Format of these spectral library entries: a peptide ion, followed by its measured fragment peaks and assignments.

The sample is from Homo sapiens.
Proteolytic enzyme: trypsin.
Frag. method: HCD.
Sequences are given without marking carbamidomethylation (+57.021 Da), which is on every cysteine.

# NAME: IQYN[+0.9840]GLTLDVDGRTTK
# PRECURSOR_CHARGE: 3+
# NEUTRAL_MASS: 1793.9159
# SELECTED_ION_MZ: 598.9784
m/z  RA  label
101.071  18  imm. Q
102.055  16
104.053  13
110.071  29
120.081  99
129.102  48  y1-H2O
130.086  22  y1-NH3
131.118  24
136.076  100  imm. Y
143.118  21
147.113  33  y1
155.081  13
171.113  11
173.129  8
182.081  10
191.117  35
201.123  11
215.139  10
219.113  16
225.123  18  b2-NH3
229.118  8
242.150  32  b2
247.107  8
249.159  46
258.144  13
277.154  15
279.098  8
336.118  20  internal-YN[+0.9840]G
421.207  8
473.252  12
486.246  13
492.242  10
492.743  18
532.240  9
553.294  16  y10++
555.280  11
562.332  22  y5
563.280  14
629.330  8
636.820  10
638.352  24  y12++
652.307  21
660.324  11  y6-NH3
677.360  24  y6
695.857  16  y13++
701.371  11
707.831  9
725.049  25
759.365  8
768.388  12  y14-H2O++
776.427  21  y7
777.393  34  y14++
790.063  9
800.393  9
807.388  9
827.408  8
832.905  20  y15-NH3++
841.416  10  y15++
891.453  29  y8
920.471  12
971.492  11
983.472  10
1004.535  22  y9
1105.582  28  y10
Reliability: 0.98

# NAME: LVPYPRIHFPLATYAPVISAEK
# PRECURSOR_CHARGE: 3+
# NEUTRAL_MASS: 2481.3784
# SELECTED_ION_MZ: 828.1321
m/z  RA  label
110.071  8  imm. H
120.081  21  imm. F
126.237  5
129.102  18  y1-H2O
130.086  7  y1-NH3
136.076  13  imm. Y
147.113  15  y1
169.133  6  internal-VP-CO
183.149  22  internal-PL-CO
185.165  100  a2
197.128  9  internal-VP
211.144  16  internal-PL
213.159  28  b2
233.128  26  internal-PY-CO
258.145  5  y2-H2O
261.123  14  internal-PY
276.156  6  y2
282.181  14  internal-PLA
310.212  7  b3
347.192  7  y3
365.219  6
368.716  6
372.219  8  y7++
382.713  16
383.222  7
434.223  22  y4
442.250  11
456.247  37
504.774  19
547.312  24  y5
561.316  26
596.835  21
638.353  25
647.360  11
651.372  5  internal-PRIHF
671.375  6  y13-H2O++
680.379  12  y13++
719.881  7
728.889  7
743.429  64  y7
751.412  5
757.416  11  y20+++
764.413  40
814.464  35  y8
862.472  7
883.493  10
911.487  42
919.515  5
976.576  8  b8
977.531  24  y9
1005.562  21  y18++
1062.566  5
1078.576  29  y10
1087.097  5  y19++
1095.647  12  a9
1121.618  5
1123.640  19  b9
1126.613  5  y20-H2O++
1135.619  66  y20++
1149.613  31  y11
1192.663  7
1262.701  7  y12
1359.752  16  y13
1527.812  9
Reliability: 0.99